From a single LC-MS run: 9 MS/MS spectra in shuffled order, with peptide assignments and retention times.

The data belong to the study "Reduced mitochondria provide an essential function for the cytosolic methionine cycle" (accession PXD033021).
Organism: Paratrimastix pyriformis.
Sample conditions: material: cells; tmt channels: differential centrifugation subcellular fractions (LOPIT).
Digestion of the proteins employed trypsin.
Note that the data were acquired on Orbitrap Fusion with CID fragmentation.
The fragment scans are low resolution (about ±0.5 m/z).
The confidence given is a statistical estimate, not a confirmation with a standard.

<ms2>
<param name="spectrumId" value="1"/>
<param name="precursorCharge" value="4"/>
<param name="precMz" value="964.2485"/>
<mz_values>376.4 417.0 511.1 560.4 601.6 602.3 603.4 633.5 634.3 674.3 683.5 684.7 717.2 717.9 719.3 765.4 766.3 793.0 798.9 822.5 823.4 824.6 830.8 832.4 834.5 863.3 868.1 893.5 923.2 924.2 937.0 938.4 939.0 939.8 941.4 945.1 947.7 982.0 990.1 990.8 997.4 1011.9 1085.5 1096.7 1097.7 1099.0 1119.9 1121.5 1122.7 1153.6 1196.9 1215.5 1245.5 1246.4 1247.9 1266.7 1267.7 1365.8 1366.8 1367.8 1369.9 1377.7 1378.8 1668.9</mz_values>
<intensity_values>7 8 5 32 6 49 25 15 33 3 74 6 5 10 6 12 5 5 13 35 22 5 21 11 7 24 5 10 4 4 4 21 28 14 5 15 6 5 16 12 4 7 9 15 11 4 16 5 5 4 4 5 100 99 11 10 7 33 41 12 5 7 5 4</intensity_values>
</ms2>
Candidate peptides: {"[TMT6plex]-TQM[Oxidation]LIDDGFVPSINVPSIYEVYAYAGYPEK[TMT6plex]": "high, 99%"}
Ion assignments: 1245.5 (y20^2); 683.5 (b10^2); 602.3 (y3); 822.5 (y5); 1365.8 (b10); 560.4 (b8^2); 603.4 (y3 iso1); 823.4 (y5 iso1); 938.4 (b15^2); 990.1 (y15^2); 1096.7 (y17^2); 765.4 (y4); 832.4 (b5 or b13^2); 893.5 (y6); 1266.7 (b9); 376.4 (y1); 1267.7 (b9 iso1); 947.7 (b6); 719.3 (b4); 766.3 (y4 iso1); 1196.9 (y19^2)
Eluted at 171.9 min

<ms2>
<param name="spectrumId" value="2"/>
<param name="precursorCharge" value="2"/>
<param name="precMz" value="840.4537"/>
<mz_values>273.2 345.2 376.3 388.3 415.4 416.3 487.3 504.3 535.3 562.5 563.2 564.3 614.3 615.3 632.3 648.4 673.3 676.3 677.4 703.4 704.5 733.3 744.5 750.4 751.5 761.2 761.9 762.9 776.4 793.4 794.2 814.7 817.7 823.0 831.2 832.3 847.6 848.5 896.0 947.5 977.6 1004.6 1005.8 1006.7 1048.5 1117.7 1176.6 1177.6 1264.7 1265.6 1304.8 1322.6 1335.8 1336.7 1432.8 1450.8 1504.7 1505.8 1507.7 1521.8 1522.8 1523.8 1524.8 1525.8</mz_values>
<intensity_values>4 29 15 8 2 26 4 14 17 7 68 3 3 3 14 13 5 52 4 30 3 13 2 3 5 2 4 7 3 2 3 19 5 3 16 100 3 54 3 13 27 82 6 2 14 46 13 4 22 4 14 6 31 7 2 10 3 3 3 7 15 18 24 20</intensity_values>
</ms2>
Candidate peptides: {"[TMT6plex]-DAFIGDEAQQK[TMT6plex]": "high, 99%"}
Ion assignments: 832.3 (y5); 1004.6 (y7); 563.2 (b3); 848.5 (b6); 676.3 (b4); 1117.7 (y8); 1335.8 (y10); 703.4 (y4); 345.2 (b1); 977.6 (b7); 416.3 (b2); 1264.7 (y9); 535.3 (a3); 376.3 (y1); 504.3 (y2); 632.3 (y3); 1304.8 (b10); 1048.5 (b8); 947.5 (y6); 1176.6 (b9); 648.4 (a4); 733.3 (b5); 388.3 (a2); 1336.7 (y10 iso1); 1005.8 (y7 iso1); 487.3 (y2-NH3); 1265.6 (y9 iso1); 1177.6 (b9 iso1); 677.4 (b4 iso1); 564.3 (b3 iso1); 615.3 (y3-NH3); 704.5 (y4 iso1); 614.3 (y3-H2O)
Eluted at 79.4 min

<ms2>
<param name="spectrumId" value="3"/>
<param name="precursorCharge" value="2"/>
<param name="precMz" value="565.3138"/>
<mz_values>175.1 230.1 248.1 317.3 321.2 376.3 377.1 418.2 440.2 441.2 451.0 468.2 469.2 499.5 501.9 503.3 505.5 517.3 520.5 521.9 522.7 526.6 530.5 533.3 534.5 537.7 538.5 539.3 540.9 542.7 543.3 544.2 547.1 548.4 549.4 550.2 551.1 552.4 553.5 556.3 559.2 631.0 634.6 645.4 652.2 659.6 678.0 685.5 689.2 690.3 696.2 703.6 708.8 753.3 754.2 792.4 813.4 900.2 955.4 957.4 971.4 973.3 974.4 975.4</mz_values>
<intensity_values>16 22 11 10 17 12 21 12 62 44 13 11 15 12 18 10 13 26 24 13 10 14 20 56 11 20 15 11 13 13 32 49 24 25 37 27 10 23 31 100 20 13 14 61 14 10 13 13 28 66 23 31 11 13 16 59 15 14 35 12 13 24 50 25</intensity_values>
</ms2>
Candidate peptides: {"[TMT6plex]-STVQFYR": "fairly high, 95%"}
Ion assignments: 556.3 (precursor-H2O^2); 645.4 (b4); 792.4 (b5); 955.4 (b6); 517.3 (b3); 321.2 (y2-NH3); 175.1 (y1); 813.4 (y6); 418.2 (b2); 468.2 (y3-NH3); 317.3 (b1)
Eluted at 63.3 min

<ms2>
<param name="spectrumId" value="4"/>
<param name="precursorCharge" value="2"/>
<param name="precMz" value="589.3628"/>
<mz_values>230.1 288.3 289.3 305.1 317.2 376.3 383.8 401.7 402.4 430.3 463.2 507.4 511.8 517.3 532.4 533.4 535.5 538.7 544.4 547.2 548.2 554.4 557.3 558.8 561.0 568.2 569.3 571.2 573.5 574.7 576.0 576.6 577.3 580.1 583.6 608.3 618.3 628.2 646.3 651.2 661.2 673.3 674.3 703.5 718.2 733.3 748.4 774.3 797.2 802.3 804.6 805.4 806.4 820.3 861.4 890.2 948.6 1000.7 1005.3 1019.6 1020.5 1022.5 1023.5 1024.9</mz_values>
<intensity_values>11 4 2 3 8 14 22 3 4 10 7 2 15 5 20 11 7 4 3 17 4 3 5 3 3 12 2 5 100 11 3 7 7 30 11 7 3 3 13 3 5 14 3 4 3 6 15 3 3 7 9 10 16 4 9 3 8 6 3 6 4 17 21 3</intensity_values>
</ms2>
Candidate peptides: {"[TMT6plex]-SLSEGVK[TMT6plex]": "high, 99%"}
Ion assignments: 580.1 (precursor-H2O^2); 532.4 (y3); 748.4 (y5); 376.3 (y1); 646.3 (b4); 430.3 (b2); 861.4 (y6); 317.2 (b1); 802.3 (b6); 517.3 (b3); 703.5 (b5)
Eluted at 60.8 min

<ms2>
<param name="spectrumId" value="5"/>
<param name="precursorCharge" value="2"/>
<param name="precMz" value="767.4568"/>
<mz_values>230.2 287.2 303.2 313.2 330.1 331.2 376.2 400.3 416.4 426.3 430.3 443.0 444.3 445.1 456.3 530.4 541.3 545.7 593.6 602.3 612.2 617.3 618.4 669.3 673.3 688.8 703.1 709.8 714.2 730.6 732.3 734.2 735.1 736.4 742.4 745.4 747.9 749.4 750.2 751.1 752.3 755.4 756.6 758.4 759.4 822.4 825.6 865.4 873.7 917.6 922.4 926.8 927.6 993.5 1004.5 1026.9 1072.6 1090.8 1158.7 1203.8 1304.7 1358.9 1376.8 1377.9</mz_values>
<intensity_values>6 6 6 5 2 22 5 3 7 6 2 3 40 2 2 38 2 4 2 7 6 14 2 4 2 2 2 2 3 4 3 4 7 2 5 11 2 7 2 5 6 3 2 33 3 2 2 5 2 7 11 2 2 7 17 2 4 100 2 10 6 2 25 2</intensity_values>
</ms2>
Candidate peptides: {"[TMT6plex]-TLPAGTFSPGK[TMT6plex]": "high, 99%"}
Ion assignments: 1090.8 (y9); 444.3 (b2); 530.4 (y3); 758.4 (precursor-H2O^2); 331.2 (b1); 1004.5 (b8); 617.3 (y4); 922.4 (y7); 1203.8 (y10); 917.6 (b7); 993.5 (y8); 602.3 (y10^2); 752.3 (b6-H2O); 426.3 (b2-H2O); 303.2 (a1); 612.2 (b4); 376.2 (y1); 865.4 (y6); 742.4 (a6); 1072.6 (y9-H2O); 545.7 (y9^2); 669.3 (b5); 445.1 (b2 iso1); 618.4 (y4 iso1); 1158.7 (b10)
Eluted at 88.3 min

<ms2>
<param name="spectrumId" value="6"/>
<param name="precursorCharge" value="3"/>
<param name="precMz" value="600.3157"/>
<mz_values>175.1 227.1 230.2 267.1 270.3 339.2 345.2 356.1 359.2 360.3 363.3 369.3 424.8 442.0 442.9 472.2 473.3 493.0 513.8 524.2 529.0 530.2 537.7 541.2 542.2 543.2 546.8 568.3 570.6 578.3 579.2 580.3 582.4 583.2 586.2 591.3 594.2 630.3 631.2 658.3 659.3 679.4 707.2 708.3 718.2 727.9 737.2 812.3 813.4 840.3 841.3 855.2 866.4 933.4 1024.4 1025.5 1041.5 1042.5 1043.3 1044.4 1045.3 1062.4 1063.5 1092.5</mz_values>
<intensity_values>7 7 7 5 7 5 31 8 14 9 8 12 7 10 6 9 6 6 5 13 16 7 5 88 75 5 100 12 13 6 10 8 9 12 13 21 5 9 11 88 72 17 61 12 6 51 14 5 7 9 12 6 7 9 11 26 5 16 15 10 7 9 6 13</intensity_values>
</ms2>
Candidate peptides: {"[TMT6plex]-DPPPAPEEHPLQSR": "high, 99%"}
Ion assignments: 546.8 (y9^2); 707.2 (b5); 727.9 (y13^2); 345.2 (b1); 591.3 (b9-H2O^2); 679.4 (y12^2); 737.2 (y6); 1092.5 (y9); 708.3 (b5 iso1); 583.2 (y5-NH3); 369.3 (y6^2); 631.2 (y11^2); 442.0 (b2); 933.4 (b7); 582.4 (y10^2); 1062.4 (b8); 175.1 (y1); 424.8 (y7-H2O^2); 866.4 (y7); 1063.5 (b8 iso1); 537.7 (y9-H2O^2)
Eluted at 51.2 min

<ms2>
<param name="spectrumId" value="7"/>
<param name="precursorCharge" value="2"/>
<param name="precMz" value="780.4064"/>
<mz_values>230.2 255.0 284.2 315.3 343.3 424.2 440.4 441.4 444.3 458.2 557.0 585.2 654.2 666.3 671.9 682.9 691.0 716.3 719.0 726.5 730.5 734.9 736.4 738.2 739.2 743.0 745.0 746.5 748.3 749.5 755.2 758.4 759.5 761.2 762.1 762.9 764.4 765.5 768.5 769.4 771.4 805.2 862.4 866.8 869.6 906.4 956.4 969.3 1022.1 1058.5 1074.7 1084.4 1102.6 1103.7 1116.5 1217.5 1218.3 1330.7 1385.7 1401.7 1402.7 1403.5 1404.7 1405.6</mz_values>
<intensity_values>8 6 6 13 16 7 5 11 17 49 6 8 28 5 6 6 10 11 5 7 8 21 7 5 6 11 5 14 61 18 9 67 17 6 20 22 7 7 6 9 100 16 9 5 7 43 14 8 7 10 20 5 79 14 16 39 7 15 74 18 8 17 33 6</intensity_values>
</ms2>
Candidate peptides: {"[TMT6plex]-LTC[Carbamidomethyl]SNTPVPADR": "high, 99%"}
Ion assignments: 771.4 (precursor-H2O^2); 1102.6 (b8); 1385.7 (b11); 458.2 (y4); 906.4 (b6); 1217.5 (y11); 654.2 (y6); 444.3 (b2); 1116.5 (y10); 805.2 (b5); 343.3 (b1); 1103.7 (b8 iso1); 956.4 (y9); 315.3 (a1); 755.2 (y7); 869.6 (y8); 738.2 (y7-NH3); 1084.4 (b8-H2O)
Eluted at 64.7 min

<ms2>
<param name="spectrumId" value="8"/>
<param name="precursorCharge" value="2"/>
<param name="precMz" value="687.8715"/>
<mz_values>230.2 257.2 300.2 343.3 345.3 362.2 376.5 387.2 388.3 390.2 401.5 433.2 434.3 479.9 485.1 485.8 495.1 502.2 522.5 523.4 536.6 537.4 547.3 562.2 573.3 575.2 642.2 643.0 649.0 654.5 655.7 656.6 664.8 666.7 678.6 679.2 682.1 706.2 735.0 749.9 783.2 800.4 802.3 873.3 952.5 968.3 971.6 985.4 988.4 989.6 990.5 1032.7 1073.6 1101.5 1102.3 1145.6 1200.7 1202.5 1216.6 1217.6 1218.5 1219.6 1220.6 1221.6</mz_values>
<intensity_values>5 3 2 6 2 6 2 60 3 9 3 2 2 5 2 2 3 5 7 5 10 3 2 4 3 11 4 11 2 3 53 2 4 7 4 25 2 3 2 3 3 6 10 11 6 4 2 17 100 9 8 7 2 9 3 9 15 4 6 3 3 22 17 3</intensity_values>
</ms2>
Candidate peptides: {"[TMT6plex]-C[Carbamidomethyl]GQNLADIVR": "high, 99%"}
Ion assignments: 988.4 (b7); 387.2 (y3); 985.4 (y9); 1200.7 (b9); 575.2 (b3); 873.3 (b6); 802.3 (b5); 1101.5 (b8); 390.2 (b1); 800.4 (y7); 362.2 (a1); 502.2 (y4); 388.3 (y3 iso1); 257.2 (y2-NH3); 573.3 (y5); 547.3 (a3)
Eluted at 77.8 min

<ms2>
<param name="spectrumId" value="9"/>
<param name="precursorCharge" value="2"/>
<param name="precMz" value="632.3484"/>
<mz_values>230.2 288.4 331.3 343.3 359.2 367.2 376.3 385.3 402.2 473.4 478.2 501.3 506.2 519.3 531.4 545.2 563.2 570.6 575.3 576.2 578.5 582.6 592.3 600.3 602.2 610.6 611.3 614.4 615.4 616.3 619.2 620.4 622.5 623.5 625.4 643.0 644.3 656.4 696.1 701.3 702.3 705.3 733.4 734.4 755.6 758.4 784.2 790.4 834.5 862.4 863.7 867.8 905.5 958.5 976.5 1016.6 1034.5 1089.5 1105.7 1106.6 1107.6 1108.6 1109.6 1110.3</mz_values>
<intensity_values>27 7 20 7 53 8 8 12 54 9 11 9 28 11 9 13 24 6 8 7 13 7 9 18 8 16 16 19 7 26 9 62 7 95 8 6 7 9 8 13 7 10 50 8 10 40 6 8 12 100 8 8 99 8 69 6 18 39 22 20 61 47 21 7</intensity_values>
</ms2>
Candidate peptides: {"[TMT6plex]-EFGGLENLR": "high, 99%"}
Ion assignments: 862.4 (b6); 905.5 (y8); 623.5 (precursor-H2O^2); 976.5 (b7); 620.4 (b4); 402.2 (y3); 359.2 (b1); 733.4 (b5); 758.4 (y7); 1089.5 (b8); 506.2 (b2); 563.2 (b3); 331.3 (a1); 701.3 (y6); 545.2 (b3-H2O); 478.2 (a2); 592.3 (a4); 531.4 (y4); 734.4 (b5 iso1); 602.2 (b4-H2O); 958.5 (b7-H2O); 644.3 (y5); 702.3 (y6 iso1); 288.4 (y2)
Eluted at 89.5 min